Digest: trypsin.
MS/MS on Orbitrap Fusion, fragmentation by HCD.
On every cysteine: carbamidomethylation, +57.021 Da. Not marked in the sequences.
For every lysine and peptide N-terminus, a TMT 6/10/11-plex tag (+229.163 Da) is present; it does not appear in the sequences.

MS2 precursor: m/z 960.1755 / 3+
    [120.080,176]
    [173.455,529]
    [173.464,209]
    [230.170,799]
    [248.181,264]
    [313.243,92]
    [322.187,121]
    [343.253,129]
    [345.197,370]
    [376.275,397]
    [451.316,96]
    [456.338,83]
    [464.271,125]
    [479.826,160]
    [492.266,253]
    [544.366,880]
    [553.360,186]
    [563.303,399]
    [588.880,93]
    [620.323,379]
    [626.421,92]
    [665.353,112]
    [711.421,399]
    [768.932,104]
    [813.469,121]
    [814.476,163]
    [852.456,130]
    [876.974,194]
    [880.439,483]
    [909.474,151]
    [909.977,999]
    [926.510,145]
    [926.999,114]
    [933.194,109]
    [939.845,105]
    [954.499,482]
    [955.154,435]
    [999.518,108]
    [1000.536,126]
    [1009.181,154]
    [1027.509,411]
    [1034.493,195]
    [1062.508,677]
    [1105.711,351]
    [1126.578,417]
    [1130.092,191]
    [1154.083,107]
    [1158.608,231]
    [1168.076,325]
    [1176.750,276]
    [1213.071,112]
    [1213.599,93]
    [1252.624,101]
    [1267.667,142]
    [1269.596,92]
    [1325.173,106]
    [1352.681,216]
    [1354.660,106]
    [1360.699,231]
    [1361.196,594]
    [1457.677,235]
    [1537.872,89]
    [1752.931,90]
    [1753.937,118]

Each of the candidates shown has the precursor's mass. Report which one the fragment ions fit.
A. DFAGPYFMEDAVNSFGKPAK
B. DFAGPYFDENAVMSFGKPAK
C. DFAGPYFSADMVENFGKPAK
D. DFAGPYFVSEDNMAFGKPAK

Result: D, DFAGPYFVSEDNMAFGKPAK. The counts of b and y ions that match are 17 for A, 17 for B, 17 for C and 26 for D.

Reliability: 0.99
Assignments: 376.275: y(1), 544.366: y(3), 451.316: y(4) 2+, 479.826: y(5) 2+, 1105.711: y(6), 553.360: y(6) 2+, 1176.750: y(7), 588.880: y(7) 2+, 711.421: y(9) 2+, 768.932: y(10) 2+, 1752.931: y(12), 876.974: y(12) 2+, 926.510: y(13) 2+, 1130.092: y(16) 2+, 1158.608: y(17) 2+, 1267.667: y(19) 2+, 345.197: b(1), 492.266: b(2), 563.303: b(3), 620.323: b(4), 880.439: b(6), 1027.509: b(7), 1126.578: b(8), 1213.599: b(9), 1457.677: b(11), 1168.076: b(17) 2+, 464.271: a(2), 999.518: a(7), 954.499: precursor-NH3 3+, 120.080: F immonium, 230.170: whole tag, 1753.937: y(12) isotope